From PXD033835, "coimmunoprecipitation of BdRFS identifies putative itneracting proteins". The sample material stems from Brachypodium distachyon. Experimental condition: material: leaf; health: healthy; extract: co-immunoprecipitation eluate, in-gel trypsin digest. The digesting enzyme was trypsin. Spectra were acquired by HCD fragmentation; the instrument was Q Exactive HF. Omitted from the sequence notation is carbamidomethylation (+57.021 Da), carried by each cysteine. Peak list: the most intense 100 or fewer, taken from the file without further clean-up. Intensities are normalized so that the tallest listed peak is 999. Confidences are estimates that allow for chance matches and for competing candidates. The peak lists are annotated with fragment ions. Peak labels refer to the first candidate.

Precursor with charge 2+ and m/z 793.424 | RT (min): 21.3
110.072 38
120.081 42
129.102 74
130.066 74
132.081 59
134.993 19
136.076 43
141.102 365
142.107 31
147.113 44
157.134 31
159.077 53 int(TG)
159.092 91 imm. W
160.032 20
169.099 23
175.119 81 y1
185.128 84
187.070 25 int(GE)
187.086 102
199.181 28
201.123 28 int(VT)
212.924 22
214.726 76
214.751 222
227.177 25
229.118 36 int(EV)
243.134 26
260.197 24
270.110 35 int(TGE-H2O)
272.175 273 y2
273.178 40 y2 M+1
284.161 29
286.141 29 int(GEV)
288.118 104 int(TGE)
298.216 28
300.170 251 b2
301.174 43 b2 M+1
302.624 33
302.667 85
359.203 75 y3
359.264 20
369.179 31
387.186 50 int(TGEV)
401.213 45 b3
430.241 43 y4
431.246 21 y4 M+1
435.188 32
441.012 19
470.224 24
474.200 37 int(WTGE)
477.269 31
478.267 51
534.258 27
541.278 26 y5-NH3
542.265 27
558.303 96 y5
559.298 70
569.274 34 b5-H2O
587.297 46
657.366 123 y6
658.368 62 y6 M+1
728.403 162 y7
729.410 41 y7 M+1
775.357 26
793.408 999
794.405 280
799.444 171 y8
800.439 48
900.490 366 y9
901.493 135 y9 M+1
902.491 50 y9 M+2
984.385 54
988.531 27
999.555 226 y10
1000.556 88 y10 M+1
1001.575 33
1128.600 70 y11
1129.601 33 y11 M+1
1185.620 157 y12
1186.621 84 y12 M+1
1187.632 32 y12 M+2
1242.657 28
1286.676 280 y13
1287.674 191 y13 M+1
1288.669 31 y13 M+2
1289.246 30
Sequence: LWTGEVTAAVQASPR, confident, 99%
PTMs: none
Calculated mass: 1584.8260 Da
Taxon: Brachypodium distachyon
Precursor neutral mass: 1584.833 Da
Residues whose order the peaks leave open: L1-W2